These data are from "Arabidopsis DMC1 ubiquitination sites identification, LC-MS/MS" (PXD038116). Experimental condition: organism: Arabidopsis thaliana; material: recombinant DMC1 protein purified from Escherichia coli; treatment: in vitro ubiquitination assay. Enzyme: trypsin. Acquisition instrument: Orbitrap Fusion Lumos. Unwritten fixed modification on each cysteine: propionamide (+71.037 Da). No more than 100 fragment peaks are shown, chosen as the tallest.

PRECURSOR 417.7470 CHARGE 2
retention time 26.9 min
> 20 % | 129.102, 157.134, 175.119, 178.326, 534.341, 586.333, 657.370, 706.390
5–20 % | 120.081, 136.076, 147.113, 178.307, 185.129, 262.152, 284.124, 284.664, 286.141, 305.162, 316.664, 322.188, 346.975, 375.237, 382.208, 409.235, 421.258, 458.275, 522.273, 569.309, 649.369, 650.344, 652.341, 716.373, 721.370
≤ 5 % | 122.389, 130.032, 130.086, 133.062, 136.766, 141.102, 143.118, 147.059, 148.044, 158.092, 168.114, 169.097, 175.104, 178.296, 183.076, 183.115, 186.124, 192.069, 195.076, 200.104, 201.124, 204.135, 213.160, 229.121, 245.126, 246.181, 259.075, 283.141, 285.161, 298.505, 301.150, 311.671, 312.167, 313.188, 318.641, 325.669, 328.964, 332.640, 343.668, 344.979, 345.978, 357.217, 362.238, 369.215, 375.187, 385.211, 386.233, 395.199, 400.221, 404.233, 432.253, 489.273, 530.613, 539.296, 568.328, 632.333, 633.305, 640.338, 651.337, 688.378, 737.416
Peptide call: KGDLVFR (confident)
Formula: C38H63N11O10; Bond coverage: 6 of 6; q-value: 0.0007; Measured neutral mass: 833.479 Da; Stretches of unproven order: none
Assignments: 120.081 = F immonium, 158.092 = y1-NH3, 168.114 = b2-H2O, 169.097 = b2-NH3, 175.119 = y1, 186.124 = b2, 283.141 = b3-H2O, 284.124 = b3-NH3, 286.141 = int(GDL), 301.150 = b3, 305.162 = y2-NH3, 322.188 = y2, 385.211 = int(GDLV), 404.233 = y3-NH3, 409.235 = precursor-NH3++, 421.258 = y3, 534.341 = y4, 649.369 = y5, 688.378 = y6-H2O, 706.390 = y6
Apparently also in the isolation window: LAQM(+15.99)LSR, 2+, precursor 417.73. Ions: 185.129 = b2, 262.152 = y2, 313.188 = b3, 375.237 = y3, 522.273 = y4, 721.370 = y6